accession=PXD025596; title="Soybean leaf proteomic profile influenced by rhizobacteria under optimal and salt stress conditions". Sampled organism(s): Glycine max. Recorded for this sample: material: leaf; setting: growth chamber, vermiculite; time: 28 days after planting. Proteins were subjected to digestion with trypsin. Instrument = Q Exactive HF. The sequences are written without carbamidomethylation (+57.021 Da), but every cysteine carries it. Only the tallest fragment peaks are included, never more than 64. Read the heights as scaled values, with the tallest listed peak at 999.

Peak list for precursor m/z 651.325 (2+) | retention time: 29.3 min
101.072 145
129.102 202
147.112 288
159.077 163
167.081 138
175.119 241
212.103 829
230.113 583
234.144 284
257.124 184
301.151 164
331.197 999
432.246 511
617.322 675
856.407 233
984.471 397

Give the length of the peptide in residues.
13 amino acid residues.

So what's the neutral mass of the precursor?
Applying (m/z − 1.00728) × 2 yields 1300.635 Da.

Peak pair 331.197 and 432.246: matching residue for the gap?
A residue mass of 101.048, that of threonine (T), matches the observed gap of 101.049.

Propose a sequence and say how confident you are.
ASAAQQQGQTPSK [confident]

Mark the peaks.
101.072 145 imm. Q
129.102 202 y1-H2O+
147.112 288 y1+
159.077 163 b2+
167.081 138 ?
175.119 241 ?
212.103 829 b3-H2O+
230.113 583 b3+
234.144 284 y2+
257.124 184 internal QQ
301.151 164 b4+
331.197 999 y3+
432.246 511 y4+
617.322 675 y6+
856.407 233 y8-NH3+
984.471 397 y9-NH3+

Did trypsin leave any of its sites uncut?
The peptide contains none.

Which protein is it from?
Sec-independent protein translocase protein TATB, chloroplastic (LOC100781301, C6TE98), residues 197 to 209 (not unique: other genes encoding it, 1).

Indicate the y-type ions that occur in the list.
y1, y2, y3, y4 and y6.